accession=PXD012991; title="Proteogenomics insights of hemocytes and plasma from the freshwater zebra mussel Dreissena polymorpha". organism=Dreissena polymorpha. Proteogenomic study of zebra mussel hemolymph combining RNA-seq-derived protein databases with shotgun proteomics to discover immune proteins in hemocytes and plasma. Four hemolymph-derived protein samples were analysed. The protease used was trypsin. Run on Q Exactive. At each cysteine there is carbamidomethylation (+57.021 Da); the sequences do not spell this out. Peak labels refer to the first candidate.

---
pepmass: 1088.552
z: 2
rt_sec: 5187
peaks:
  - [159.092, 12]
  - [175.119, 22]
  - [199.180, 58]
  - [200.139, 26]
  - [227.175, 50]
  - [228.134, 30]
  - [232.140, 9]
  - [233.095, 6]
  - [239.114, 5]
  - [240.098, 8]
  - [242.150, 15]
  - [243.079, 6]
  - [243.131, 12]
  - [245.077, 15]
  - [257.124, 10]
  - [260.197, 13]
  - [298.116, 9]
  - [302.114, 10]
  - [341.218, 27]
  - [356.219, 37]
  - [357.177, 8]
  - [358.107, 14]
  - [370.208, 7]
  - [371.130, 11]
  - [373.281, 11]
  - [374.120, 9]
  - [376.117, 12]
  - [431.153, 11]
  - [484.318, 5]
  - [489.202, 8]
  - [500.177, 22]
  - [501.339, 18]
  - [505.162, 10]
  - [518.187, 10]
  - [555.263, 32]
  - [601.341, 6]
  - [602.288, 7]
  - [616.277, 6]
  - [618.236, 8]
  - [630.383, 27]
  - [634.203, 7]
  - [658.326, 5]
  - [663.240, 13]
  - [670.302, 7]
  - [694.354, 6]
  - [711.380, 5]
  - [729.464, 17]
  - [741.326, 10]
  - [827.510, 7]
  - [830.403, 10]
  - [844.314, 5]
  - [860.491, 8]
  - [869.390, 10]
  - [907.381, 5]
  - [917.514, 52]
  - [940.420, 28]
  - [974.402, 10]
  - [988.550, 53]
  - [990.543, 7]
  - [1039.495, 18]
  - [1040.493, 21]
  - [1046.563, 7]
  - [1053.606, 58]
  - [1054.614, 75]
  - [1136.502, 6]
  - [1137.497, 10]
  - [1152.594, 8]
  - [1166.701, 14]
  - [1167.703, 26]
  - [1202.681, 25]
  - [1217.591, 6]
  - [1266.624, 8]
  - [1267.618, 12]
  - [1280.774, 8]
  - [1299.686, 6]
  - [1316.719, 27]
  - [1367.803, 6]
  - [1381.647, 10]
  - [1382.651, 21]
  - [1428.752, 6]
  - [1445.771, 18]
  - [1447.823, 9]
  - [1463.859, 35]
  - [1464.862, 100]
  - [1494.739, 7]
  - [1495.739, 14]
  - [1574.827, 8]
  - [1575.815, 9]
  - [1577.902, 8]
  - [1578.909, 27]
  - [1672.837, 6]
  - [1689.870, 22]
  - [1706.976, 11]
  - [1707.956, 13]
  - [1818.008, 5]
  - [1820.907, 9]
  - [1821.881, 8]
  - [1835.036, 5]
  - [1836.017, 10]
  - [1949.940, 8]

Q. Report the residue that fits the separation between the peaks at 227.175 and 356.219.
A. The residue matching the gap of 129.044 is glutamate (E), residue mass 129.043.

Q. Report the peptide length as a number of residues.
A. The peptide has 19 residues.

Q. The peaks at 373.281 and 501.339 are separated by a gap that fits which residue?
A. Here the gap is 128.058, a match for glutamine (Q) with its residue mass of 128.059.

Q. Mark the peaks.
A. {"a2": 199.18, "y9": 988.55, "y8": 917.51, "b2": 227.18, "b3": 356.22, "y12": 1316.72, "y5": 630.38, "y11": 1202.68, "y4": 501.34, "y13": 1445.77, "internal EMD-H2O": 358.11, "y2": 260.20, "internal EMD": 376.12, "y3": 373.28, "b8": 974.40, "internal EMDE": 505.16, "internal DEE": 374.12, "y17": 1949.94, "y14": 1574.83, "y7": 860.49, "internal ENL": 357.18, "internal IEMD": 489.20, "b5": 602.29, "y12-NH3": 1299.69, "y13-NH3": 1428.75, "y4-NH3": 484.32}

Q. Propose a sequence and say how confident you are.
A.
- IIEMDEENLTAGMVEQLLK (99%)
Likely interfering peptide: NLLQQNPSLLPELLQQIGR/2 at m/z 1087.62, with y1 175.12, b2 228.13, y2 232.14, b3 341.22, y5 601.34, b6 711.38, y7 827.51, y9 1053.61, y13 1463.86, y14 1577.90